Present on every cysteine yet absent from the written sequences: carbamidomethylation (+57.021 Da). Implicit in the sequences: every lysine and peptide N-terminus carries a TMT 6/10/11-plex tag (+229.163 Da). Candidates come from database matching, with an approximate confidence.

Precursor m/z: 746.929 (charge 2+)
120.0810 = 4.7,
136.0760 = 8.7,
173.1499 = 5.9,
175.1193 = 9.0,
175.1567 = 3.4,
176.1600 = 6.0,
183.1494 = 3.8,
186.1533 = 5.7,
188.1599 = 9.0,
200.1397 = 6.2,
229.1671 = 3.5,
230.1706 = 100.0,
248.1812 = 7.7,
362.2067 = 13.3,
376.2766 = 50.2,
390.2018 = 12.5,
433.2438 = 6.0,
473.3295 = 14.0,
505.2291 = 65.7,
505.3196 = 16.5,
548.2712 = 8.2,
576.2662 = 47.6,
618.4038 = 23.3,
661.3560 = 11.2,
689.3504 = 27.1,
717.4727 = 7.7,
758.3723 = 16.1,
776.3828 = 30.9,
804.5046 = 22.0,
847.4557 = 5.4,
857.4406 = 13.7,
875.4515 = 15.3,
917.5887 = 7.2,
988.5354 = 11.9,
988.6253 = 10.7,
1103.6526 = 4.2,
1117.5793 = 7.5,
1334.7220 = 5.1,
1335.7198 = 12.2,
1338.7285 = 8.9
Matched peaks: 376.28 is y1 +K; 505.32 is y2 +E; 618.40 is y3 +L; 717.47 is y4 +V; 804.50 is y5 +S; 917.59 is y6 +I; 988.63 is y7 +A; 1103.65 is y8 +D; 390.20 is b1 +C; 505.23 is b2 +D; 576.27 is b3 +A; 689.35 is b4 +I; 776.38 is b5 +S; 875.45 is b6 +V; 988.54 is b7 +L; 1117.58 is b8 +E; 758.37 is b5-H2O; 857.44 is b6-H2O; 362.21 is a1; 548.27 is a3; 661.36 is a4; 847.46 is a6; 230.17 is tag ion
Sequences that fit: {"CDAISVLEK": "high"}
Modified residues: only the fixed ones; Calculated monoisotopic mass: 1491.8373 Da; Organism: Mus musculus

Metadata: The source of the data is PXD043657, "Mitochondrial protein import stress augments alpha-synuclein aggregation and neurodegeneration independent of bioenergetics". Organism(s): Mus musculus. Experimental condition: material: spinal cord, Triton X-100 insoluble fraction; extract: 0.5% Triton X-100 insoluble fraction. Protein cleavage by trypsin. The instrument in this experiment was Orbitrap Fusion Lumos.